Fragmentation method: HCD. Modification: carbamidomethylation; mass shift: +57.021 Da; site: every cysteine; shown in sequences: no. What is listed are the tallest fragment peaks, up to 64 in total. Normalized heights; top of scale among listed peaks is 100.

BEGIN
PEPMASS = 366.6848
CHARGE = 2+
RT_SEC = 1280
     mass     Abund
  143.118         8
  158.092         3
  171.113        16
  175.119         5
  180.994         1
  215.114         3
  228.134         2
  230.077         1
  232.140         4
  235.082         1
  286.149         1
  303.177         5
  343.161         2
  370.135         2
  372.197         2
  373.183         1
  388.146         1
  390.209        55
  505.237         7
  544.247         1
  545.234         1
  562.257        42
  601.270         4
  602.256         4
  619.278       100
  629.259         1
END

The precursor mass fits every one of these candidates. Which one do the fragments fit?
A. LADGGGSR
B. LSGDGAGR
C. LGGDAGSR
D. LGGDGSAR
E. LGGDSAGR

(E)
The number of matched b and y ions is 2 for A, 4 for B, 8 for C, 8 for D and 10 for E.

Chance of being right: 0.99
Marked peaks:
143.12,a2
158.09,y1-NH3
171.11,b2
175.12,y1
215.11,y2-NH3
228.13,b3
230.08,int(GGD)
232.14,y2
286.15,y3-NH3
303.18,y3
343.16,b4
372.20,y4-H2O
373.18,y4-NH3
390.21,y4
505.24,y5
544.25,y6-H2O
545.23,y6-NH3
562.26,y6
601.27,y7-H2O
602.26,y7-NH3
619.28,y7